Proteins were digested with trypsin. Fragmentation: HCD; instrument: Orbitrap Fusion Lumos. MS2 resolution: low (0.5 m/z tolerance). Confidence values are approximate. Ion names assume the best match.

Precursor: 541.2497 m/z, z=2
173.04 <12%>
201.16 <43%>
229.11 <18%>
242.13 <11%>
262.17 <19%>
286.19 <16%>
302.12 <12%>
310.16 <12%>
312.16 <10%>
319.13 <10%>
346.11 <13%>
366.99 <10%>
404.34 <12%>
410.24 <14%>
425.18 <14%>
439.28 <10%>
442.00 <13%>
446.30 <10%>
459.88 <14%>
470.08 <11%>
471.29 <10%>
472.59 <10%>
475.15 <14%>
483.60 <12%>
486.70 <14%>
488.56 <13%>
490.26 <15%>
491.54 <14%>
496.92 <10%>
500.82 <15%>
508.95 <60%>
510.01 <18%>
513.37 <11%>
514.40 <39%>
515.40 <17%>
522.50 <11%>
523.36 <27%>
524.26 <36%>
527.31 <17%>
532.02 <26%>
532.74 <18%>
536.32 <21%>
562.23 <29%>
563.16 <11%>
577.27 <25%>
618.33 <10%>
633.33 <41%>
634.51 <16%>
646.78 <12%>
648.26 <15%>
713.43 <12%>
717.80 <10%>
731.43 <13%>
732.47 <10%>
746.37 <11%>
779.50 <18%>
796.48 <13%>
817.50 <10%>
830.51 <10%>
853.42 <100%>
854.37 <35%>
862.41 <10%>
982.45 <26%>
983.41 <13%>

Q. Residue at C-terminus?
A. Arginine, R.

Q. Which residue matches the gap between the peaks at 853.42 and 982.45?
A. Gap of 129.03 observed, consistent with residue mass 129.04 for glutamate (E).

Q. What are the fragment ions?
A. a2 (201.16) | b2 (229.11) | b3 (286.19) | y3 (346.11) | y4 (475.15) | y5 (562.23) | y5 isotope (563.16) | y6 (633.33) | y6 isotope (634.51) | y7 (796.48) | y8 (853.42) | y8 isotope (854.37) | y9 (982.45) | y9 isotope (983.41)

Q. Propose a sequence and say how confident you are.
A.
  VEGYASEGNR: 99%

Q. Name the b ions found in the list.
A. b2 and b3.

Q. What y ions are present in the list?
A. y3, y4, y5, y6, y7, y8 and y9.

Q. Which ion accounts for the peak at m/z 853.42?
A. Identity of m/z 853.42: y8 - the last 8 residues (GYASEGNR), charge 1+.

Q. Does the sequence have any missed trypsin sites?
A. None were missed.